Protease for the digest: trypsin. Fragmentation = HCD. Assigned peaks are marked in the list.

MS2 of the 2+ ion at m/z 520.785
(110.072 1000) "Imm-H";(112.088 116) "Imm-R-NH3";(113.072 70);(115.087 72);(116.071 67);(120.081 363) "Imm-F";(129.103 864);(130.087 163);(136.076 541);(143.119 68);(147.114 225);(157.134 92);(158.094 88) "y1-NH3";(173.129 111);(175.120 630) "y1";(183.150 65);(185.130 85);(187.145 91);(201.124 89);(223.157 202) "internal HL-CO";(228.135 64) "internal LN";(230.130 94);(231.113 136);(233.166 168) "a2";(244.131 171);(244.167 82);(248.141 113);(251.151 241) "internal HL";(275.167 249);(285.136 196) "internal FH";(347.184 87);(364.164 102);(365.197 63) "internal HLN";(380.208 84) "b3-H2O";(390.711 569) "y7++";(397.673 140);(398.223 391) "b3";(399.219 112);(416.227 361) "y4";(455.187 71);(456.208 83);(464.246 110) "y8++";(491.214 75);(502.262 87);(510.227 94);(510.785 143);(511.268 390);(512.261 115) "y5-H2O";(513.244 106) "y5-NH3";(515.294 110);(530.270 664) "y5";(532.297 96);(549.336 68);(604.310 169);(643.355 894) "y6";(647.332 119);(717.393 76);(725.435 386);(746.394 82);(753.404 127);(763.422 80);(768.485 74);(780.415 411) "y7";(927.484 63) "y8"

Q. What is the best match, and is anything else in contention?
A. IFHLNPSGR [0.85]; IFHINPSGR [0.15]

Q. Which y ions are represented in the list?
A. y1, y4, y5, y6, y7 and y8.

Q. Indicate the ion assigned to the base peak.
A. At m/z 110.072 the ion is Imm-H, which denotes the immonium ion of histidine.

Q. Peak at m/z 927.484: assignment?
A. Peak m/z 927.484 -> y8: the last 8 residues (FHLNPSGR), charge 1+.

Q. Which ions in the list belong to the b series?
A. b3.